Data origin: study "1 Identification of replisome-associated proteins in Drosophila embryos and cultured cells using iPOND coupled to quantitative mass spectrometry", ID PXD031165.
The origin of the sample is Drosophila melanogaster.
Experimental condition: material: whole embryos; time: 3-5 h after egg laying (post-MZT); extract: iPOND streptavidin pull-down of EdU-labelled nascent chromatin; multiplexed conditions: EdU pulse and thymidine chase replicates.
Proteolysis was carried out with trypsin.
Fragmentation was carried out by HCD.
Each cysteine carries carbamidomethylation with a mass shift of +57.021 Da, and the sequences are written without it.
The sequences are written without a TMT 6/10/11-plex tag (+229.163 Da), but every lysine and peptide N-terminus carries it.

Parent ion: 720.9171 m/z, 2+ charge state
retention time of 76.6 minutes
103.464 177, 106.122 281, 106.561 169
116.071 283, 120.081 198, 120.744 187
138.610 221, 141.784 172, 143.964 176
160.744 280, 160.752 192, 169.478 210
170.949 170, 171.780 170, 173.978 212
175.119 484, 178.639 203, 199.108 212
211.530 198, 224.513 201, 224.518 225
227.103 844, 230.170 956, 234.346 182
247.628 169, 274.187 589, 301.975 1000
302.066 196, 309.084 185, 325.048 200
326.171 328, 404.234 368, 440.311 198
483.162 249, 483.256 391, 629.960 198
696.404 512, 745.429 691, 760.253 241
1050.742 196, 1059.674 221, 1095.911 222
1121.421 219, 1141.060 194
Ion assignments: y1 +R at 175.12; y2 +V at 274.19; y6 at 696.40; b2 +SS at 404.23; b5 +LLD at 745.43; y4-NH3 at 483.26; int LDP at 326.17; intact tag at 230.17
Candidate sequences: {"SSLLDPVPEVR": "90%"}
Formula: C61[13C]4H110N15[15N]O20; Mass error: +0.7 ppm; Matched intensity: 33%